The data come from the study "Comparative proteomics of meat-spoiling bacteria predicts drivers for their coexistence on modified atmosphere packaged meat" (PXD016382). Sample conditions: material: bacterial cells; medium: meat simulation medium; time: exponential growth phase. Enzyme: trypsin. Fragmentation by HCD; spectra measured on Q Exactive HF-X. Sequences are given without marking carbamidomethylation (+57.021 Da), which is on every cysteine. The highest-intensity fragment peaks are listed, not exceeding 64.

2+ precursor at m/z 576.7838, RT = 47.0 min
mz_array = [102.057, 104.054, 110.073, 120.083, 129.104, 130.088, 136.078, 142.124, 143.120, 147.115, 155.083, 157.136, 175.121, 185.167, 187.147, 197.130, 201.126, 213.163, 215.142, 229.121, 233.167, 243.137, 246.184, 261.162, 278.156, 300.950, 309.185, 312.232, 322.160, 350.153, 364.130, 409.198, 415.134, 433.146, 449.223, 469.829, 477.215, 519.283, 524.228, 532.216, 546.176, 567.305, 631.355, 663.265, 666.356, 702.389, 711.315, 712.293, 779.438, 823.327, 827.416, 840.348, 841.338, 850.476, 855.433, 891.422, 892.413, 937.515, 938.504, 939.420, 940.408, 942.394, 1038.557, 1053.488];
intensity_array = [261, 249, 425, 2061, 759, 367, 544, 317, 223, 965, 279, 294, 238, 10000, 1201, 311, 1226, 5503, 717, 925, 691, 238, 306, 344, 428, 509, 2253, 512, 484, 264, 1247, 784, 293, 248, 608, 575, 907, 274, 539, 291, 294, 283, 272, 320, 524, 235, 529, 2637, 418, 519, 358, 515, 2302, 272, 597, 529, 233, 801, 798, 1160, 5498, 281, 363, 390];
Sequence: VIVEGMN[Deamidated]MMK
Match confidence: 0.99
Modifications: deamidation on N7; Precursor error: +12.3 ppm; Cleavages seen: 8 of 9; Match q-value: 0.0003; Source protein: Large ribosomal subunit protein uL24 (rplX, A0AAW9K5I3); Stretches of unproven order: G5-M6
Assigned peaks: 147.115 (y1) | 278.156 (y2) | 409.198 (y3) | 524.228 (y4) | 712.293 (y6) | 841.338 (y7) | 940.408 (y8) | 1053.488 (y9) | 213.163 (b2) | 312.232 (b3) | 129.104 (y1-H2O) | 130.088 (y1-NH3) | 823.327 (y7-H2O) | 185.167 (a2) | 201.126 (internal-VE-CO) | 229.121 (internal-VE) | 433.146 (internal-EGMN[Deamidated]) | 102.057 (imm. E) | 104.054 (imm. M)